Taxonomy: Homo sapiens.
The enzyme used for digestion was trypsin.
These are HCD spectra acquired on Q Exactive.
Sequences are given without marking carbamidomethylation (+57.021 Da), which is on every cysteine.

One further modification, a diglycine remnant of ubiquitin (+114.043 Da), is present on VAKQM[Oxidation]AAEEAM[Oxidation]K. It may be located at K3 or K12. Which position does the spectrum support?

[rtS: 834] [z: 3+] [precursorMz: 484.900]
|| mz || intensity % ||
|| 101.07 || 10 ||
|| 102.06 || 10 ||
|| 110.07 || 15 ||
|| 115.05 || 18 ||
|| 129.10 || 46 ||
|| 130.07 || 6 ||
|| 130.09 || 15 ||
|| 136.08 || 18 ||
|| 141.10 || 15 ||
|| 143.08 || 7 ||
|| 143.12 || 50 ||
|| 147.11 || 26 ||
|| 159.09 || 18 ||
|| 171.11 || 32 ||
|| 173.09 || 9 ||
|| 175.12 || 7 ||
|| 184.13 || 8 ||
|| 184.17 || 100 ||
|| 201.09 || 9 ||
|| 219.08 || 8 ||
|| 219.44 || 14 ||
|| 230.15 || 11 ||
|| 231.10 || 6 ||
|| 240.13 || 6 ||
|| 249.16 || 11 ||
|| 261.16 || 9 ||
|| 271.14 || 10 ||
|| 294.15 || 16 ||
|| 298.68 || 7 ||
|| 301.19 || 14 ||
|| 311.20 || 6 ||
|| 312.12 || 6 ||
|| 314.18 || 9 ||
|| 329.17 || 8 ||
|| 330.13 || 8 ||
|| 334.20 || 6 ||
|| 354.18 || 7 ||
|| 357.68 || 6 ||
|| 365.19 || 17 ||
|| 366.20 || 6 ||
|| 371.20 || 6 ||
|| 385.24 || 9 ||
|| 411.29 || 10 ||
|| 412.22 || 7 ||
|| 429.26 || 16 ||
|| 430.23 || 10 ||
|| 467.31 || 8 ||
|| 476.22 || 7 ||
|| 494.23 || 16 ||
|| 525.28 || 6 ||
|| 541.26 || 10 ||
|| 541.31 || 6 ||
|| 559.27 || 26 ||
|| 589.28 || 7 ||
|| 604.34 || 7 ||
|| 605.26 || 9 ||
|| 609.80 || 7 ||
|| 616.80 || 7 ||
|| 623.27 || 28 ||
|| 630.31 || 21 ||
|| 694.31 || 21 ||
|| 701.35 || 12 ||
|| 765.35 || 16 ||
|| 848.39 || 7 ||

The residue carrying it is K3: VAK[GG]QM[Oxidation]AAEEAM[Oxidation]K. Modification at K3 explains y1 at 147.11, y5 at 623.27 and y6 at 694.31; modification at K12 does not.

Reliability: near certain
Interpreted peaks:
| m/z | ion |
|---|---|
| 143.12 | a2 |
| 129.10 | y1-H2O |
| 171.11 | b2 |
| 623.27 | y5 |
| 559.27 | y5-CH4SO |
| 147.11 | y1 |
| 630.31 | y6-CH4SO |
| 694.31 | y6 |
| 365.19 | y3 |
| 765.35 | y7 |
| 294.15 | y2 |
| 494.23 | y4 |
| 130.09 | y1-NH3 |
| 301.19 | y3-CH4SO |
| 701.35 | y7-CH4SO |
| 230.15 | y2-CH4SO |
| 430.23 | y4-CH4SO |
| 102.06 | immonium E |
| 101.07 | immonium Q |
| 605.26 | y5-H2O |
| 330.13 | int. AEE |
| 476.22 | y4-H2O |
| 848.39 | y8-CH4SO |
| 589.28 | int. AK[GG]QM[Oxidation] |
| 312.12 | int. AEE-H2O |
| 541.31 | b4 |